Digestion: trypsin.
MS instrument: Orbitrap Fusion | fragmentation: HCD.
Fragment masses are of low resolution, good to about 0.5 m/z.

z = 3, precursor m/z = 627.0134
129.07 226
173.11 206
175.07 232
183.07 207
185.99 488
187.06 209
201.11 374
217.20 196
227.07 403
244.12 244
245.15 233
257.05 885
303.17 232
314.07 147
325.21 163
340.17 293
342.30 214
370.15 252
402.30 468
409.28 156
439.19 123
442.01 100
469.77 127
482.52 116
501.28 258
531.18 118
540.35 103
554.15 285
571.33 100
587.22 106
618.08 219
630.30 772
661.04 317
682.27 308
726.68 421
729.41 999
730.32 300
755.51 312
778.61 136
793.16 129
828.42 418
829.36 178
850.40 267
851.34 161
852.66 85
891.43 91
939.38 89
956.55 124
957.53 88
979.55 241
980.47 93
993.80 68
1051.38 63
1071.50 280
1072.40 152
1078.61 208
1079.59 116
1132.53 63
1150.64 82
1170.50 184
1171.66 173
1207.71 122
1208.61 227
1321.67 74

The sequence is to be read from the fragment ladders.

Converting the precursor at m/z 627.0134 (3+) to neutral mass gives 1878.018 Da.

Here is the y series, read from the C-terminus and starting from water plus a proton (19.018):
y1 175.07: +156.05 = R
y2 303.17: +128.10 = K/Q
y3 402.30: +99.13 = V
y4 501.28: +98.98 = V
y5 630.30: +129.02 = E
y6 729.41: +99.11 = V
y7 828.42: +99.01 = V
y8 956.55: +128.13 = K/Q
y9 1071.50: +114.95 = D
y10 1170.50: +99.00 = V
Step from the last y ion to MH+: 708.53 = a gap, not read here

b series read N-terminus first; origin at a proton (1.007):
b2 185.99: +184.98 = a gap consistent with A + N, or G + K/Q
b3 257.05: +71.06 = A
b4 370.15: +113.10 = L/I
b ion 1051.38: +681.23 = a gap, not read here
b ion 1150.64: +99.26 = V

From b 370.15, y 1170.50 and the neutral mass: 339.38 = a gap, not read here

Result: <gap 184.98>AL<gap 339.38>VD(K/Q)VVEVV(K/Q)R, incomplete where a mass is shown. L is written for L/I.

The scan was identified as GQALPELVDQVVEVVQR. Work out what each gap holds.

184.98 Da is GQ, whose residues add up to 185.080.
339.38 Da is PEL, whose residues add up to 339.179.
Calculated mass 1878.021 Da; observed 1878.018 Da.

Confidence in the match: confident
What each peak is: y1 = 175.07 | b2 = 185.99 | b3 = 257.05 | y2 = 303.17 | b4 = 370.15 | y3 = 402.30 | a5 = 439.19 | y8-H2O²⁺ = 469.77 | y4 = 501.28 | y5 = 630.30 | y6 = 729.41 | y6 M+1 = 730.32 | y13²⁺ = 755.51 | y7 = 828.42 | y7 M+1 = 829.36 | y8 = 956.55 | y8 M+1 = 957.53 | b10 = 1051.38 | y9 = 1071.50 | y9 M+1 = 1072.40 | b11-H2O = 1132.53 | b11 = 1150.64 | y10 = 1170.50